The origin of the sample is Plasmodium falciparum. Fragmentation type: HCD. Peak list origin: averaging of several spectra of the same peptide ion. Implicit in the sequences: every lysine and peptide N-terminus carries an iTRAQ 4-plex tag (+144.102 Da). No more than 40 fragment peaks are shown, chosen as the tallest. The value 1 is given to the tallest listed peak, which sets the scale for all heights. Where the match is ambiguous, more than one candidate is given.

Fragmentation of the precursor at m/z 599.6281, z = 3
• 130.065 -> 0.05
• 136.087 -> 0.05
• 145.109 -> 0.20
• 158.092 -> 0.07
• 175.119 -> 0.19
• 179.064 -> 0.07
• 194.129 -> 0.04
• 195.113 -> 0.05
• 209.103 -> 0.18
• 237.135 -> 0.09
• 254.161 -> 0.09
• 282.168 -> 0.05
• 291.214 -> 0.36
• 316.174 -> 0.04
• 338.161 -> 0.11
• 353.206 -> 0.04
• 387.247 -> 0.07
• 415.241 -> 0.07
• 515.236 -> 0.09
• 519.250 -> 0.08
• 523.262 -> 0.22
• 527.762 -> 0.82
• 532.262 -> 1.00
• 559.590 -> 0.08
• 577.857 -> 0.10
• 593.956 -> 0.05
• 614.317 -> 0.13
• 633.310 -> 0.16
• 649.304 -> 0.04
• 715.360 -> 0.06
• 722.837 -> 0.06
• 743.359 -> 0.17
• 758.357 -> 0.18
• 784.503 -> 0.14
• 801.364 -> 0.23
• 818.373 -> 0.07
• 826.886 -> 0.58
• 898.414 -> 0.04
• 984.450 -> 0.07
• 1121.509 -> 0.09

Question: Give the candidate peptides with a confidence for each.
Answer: HAFNEPRPGDWGNR
Reliability: 99%
Competing matches: none close

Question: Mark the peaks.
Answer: 532.262 [y4]; 527.762 [y9²⁺]; 801.364 [y7]; 523.262 [internal PRPGD]; 145.109 [whole tag]; 175.119 [y1]; 758.357 [y13²⁺]; 743.359 [b5]; 633.310 [b10²⁺]; 614.317 [b4]; 515.236 [y4-NH3]; 254.161 [internal PR]; 519.250 [y9-NH3²⁺]; 158.092 [y1-NH3]; 715.360 [a5]; 722.837 [y12²⁺]; 593.956 [precursor-NH3³⁺]; 282.168 [b1]; 649.304 [y11²⁺]; 353.206 [b2]

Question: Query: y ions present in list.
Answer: y1, y4, y7, y9, y11, y12 and y13.